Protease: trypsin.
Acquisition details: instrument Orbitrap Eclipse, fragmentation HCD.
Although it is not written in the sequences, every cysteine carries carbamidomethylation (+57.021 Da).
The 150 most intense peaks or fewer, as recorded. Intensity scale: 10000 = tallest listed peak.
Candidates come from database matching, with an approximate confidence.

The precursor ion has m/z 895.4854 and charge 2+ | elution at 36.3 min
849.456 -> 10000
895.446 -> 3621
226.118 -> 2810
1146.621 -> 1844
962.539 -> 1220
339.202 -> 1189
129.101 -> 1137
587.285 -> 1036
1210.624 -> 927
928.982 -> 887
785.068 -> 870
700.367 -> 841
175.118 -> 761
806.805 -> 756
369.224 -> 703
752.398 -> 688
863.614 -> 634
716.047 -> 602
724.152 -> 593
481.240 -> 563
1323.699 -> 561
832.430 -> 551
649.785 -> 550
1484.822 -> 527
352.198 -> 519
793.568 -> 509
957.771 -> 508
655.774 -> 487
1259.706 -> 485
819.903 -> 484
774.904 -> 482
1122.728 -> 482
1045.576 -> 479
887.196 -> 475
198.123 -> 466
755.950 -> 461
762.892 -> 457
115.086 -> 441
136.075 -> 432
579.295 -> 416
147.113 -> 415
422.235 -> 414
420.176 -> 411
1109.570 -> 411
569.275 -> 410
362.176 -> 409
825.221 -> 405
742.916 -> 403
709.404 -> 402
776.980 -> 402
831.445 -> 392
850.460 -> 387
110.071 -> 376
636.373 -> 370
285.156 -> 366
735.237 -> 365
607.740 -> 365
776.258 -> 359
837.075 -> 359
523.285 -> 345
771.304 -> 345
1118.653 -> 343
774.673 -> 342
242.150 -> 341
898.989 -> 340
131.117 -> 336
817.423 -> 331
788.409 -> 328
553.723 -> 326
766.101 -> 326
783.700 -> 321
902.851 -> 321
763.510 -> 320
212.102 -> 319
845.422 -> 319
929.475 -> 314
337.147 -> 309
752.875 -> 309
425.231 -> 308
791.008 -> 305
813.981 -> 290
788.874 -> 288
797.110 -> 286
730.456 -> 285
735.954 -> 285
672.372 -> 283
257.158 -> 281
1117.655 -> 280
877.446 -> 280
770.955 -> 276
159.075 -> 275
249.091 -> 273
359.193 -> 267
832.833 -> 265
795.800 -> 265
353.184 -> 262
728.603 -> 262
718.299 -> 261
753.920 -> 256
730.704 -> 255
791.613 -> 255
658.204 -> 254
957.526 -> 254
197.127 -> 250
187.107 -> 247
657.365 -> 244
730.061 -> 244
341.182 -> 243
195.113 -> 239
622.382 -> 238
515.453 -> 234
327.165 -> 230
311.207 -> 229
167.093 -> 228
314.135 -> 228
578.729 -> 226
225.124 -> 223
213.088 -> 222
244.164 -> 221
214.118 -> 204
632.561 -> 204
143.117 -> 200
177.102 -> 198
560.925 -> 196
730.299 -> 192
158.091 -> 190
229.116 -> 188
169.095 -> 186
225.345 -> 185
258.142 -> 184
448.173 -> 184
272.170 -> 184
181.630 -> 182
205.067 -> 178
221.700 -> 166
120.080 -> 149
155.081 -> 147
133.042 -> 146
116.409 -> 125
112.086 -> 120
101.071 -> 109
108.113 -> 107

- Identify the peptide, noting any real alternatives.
  LQPQITM(ox)IPPSAQPPR
Probability correct: 0.99

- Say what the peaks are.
  101.07 immonium Q | 112.09 immonium R-NH3 | 158.09 y1-NH3+ | 175.12 y1+ | 225.12 b2-NH3+ | 242.15 b2+ | 272.17 y2+ | 311.21 a3+ | 339.20 b3+ | 352.20 y3-NH3+ | 362.18 int ITM(ox) | 369.22 y3+ | 425.23 y8++ | 481.24 int PPSAQ | 587.29 int PQITM(ox) | 700.37 int PQITM(ox)I | 742.92 y14-CH4SO++ | 752.40 y7+ | 774.90 y14++ | 831.45 y8-H2O+ | 832.43 y8-NH3+ | 849.46 y8+ | 850.46 y8+ M+1 | 962.54 y9+ | 1045.58 y10-CH4SO+ | 1109.57 y10+ | 1146.62 y11-CH4SO+ | 1210.62 y11+ | 1259.71 y12-CH4SO+ | 1323.70 y12+ | 1484.82 y14-CH4SO+

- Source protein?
  Eukaryotic translation initiation factor 4 gamma 2 (Eif4g2, Q62448), residues 489 to 504.

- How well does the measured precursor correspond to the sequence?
  Theoretical m/z = 895.4851, thus error = +0.3 ppm.

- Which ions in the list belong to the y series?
  y1, y2, y3, y7, y8, y9, y10, y11, y12 and y14.

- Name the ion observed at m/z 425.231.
  At m/z 425.231: y8++, corresponding to the last 8 residues (PPSAQPPR), charge 2+.